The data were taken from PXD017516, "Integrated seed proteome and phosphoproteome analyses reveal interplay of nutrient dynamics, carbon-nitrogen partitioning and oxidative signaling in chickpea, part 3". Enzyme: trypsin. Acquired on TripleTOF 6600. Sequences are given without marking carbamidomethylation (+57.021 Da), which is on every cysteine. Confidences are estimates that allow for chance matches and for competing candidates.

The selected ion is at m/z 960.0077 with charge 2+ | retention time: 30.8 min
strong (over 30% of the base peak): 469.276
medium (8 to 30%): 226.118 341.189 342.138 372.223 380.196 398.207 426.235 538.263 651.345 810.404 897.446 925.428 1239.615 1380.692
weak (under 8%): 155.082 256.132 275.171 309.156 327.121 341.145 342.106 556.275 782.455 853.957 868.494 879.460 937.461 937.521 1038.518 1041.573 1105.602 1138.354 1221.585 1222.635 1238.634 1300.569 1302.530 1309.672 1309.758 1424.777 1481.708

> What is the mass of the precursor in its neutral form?
1918.001 Da; that is (m/z − 1.00728) times 2.

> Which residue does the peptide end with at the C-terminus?
K = lysine.

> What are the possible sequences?
LVPGATAASLLDPEDPPQK
Match confidence: confident, 99%
Could also be: none

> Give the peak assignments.
- 155.082: internal PG
- 226.118: internal PQ
- 275.171: y2
- 372.223: y3
- 398.207: internal PGATA
- 469.276: y4
- 810.404: y7
- 925.428: y8
- 1038.518: y9
- 1221.585: y11-NH3
- 1238.634: y11
- 1309.672: y12
- 1380.692: y13

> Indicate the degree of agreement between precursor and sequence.
The deviation from the calculated m/z of 960.0097 is -2.0 ppm.

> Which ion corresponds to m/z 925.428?
m/z 925.428 is assigned as y8, that is, the last 8 residues (DPEDPPQK), charge 1+.

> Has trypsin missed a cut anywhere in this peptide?
None present.